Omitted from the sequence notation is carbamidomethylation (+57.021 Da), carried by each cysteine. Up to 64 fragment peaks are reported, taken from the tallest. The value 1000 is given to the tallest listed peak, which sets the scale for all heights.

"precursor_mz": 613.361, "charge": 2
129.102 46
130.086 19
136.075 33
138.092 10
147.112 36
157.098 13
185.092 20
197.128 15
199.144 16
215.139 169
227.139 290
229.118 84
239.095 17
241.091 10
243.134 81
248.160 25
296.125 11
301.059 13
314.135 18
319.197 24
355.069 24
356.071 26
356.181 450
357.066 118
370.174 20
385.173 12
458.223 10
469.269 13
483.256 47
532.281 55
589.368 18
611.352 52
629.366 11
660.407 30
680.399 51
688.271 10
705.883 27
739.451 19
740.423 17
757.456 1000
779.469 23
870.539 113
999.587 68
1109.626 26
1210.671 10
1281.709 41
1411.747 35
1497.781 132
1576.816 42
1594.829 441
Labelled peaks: y_1 = 147.112, y_5 = 589.368, y_6 = 660.407, y_7 = 757.456, y_8 = 870.539, y_9 = 999.587, b_2 = 227.139, b_3 = 356.181, b_4 = 469.269, y_1-H2O = 129.102, y_1-NH3 = 130.086, y_7-H2O = 739.451, y_7-NH3 = 740.423, a_2 = 199.144, internal EI-CO = 215.139, internal VE = 229.118, internal EI = 243.134, internal PASN = 370.174, internal PASNL = 483.256, internal PASNLK = 611.352
Top candidate: [+27.9949]-VVEIPASNLKK - probable, 90%
Elemental formula: C55H96N14O17; Backbone bonds with an ion: 6 of 10; Species: Flavobacterium johnsoniae; Order not fixed by the main ion series: V1-V2, S7-K10

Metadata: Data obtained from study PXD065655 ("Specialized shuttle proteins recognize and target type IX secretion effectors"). The sample analysed here came from Flavobacterium johnsoniae. Proteolysis: trypsin. Acquisition instrument: Q Exactive Plus. The software merged each recognised isotope cluster into one peak at charge 1.